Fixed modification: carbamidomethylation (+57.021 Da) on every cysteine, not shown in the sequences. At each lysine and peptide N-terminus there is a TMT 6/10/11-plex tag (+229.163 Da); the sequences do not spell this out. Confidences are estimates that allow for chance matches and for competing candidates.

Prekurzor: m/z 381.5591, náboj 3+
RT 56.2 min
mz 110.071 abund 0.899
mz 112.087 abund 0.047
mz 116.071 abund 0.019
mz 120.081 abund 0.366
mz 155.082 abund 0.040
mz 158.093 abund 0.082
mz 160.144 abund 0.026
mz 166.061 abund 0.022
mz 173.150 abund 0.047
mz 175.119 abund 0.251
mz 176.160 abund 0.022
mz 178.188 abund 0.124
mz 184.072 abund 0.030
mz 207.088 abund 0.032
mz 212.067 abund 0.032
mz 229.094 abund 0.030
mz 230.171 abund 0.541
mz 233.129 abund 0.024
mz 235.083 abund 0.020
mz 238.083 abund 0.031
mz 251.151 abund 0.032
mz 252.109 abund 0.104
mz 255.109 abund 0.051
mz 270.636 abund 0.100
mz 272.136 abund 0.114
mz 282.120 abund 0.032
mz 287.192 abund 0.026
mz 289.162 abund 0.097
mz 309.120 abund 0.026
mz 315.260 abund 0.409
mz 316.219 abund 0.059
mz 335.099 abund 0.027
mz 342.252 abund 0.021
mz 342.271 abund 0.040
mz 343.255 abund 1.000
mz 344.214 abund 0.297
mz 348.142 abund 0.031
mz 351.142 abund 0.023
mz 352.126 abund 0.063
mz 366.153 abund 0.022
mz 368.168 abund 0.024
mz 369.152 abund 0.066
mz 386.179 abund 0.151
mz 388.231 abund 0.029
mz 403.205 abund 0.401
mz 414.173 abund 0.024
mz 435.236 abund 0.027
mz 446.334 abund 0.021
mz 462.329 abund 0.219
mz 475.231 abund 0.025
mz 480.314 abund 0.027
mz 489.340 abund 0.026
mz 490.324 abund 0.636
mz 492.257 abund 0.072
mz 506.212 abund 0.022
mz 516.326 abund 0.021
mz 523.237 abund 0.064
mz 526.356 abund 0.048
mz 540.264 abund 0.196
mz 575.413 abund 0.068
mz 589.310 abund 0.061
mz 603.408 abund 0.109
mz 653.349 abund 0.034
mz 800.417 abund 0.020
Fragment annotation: 175.12 -> y1 +R, 289.16 -> y2 +N, 403.21 -> y3 +N, 540.26 -> y4 +H, 270.64 -> y4++, 653.35 -> y5 +L, 800.42 -> y6 +F, 343.26 -> b1 +L, 490.32 -> b2 +F, 603.41 -> b3 +L, 158.09 -> y1-NH3, 272.14 -> y2-NH3, 386.18 -> y3-NH3, 523.24 -> y4-NH3, 315.26 -> a1, 462.33 -> a2, 575.41 -> a3, 229.09 -> int NN, 251.15 -> int LH, 252.11 -> int HN, 366.15 -> int HNN, 110.07 -> immonium H, 112.09 -> immonium R-NH3, 120.08 -> immonium F, 230.17 -> cleaved tag
Proposed sequence: LFLHNNR
Reliability: 99%
Formula: C49[13C]4H84N15[15N]O12; Theoretical neutral mass: 1141.6559 Da; Mass error: -0.4 ppm; Share of listed intensity explained: 78%; Source protein: Peroxidasin homolog (PXDN, Q92626); Taxon: Homo sapiens; Order not shown by the fragments: none

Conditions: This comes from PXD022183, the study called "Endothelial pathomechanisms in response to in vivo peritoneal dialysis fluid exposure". The origin of the sample is Homo sapiens. Micro-dissected arteriolar rings lysed in urea/thiourea/CHAPS buffer, FASP tryptic digestion, TMT 10-plex labelling, pooled, high-pH reverse-phase offline fractionation, low-pH nano-LC-MS/MS with data-dependent top-15 HCD on Orbitrap. Cleavage enzyme: trypsin. Run on Q Exactive, fragmented with HCD.